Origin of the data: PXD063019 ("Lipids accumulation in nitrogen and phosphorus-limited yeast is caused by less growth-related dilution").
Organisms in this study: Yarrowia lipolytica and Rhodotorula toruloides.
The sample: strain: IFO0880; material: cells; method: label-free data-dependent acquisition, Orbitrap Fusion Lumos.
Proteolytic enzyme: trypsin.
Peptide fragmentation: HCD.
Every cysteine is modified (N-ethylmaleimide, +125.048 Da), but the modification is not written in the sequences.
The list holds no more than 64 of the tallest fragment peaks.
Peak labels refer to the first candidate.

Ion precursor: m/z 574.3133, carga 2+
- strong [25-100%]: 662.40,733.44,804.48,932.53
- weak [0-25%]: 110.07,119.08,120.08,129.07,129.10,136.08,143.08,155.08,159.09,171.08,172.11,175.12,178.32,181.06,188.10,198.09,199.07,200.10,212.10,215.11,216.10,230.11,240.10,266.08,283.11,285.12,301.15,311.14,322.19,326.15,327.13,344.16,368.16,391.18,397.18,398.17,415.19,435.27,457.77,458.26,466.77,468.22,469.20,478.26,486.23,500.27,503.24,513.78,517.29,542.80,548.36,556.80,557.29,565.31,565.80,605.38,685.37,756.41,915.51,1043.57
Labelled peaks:
* 120.08 = immonium F
* 129.07 = int AG
* 143.08 = int AA
* 172.11 = int QA-CO
* 175.12 = y1
* 188.10 = a2
* 198.09 = b2-H2O
* 199.07 = b2-NH3
* 200.10 = int QA
* 212.10 = int TQ-H2O
* 216.10 = b2
* 230.11 = int TQ
* 301.15 = int TQA
* 322.19 = y2
* 326.15 = b3-H2O
* 327.13 = b3-NH3
* 344.16 = b3
* 397.18 = b4-H2O
* 398.17 = b4-NH3
* 415.19 = b4
* 435.27 = y3
* 458.26 = y9-NH3^2
* 466.77 = y9^2
* 468.22 = b5-H2O
* 469.20 = b5-NH3
* 486.23 = b5
* 517.29 = y10^2
* 548.36 = y4
* 565.31 = precursor-H2O^2
* 565.80 = precursor-NH3^2
* 605.38 = y5
* 662.40 = y6
* 733.44 = y7
* 804.48 = y8
* 915.51 = y9-NH3
* 932.53 = y9
Interpretation: NTQAAGGLLFR, probability 99%
PTMs: none
Calculated mass: 1146.6146 Da
Error: -2.2 ppm
Explained intensity: 80%
Bonds covered: 10 of 10
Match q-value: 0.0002
Order not shown by the fragments: none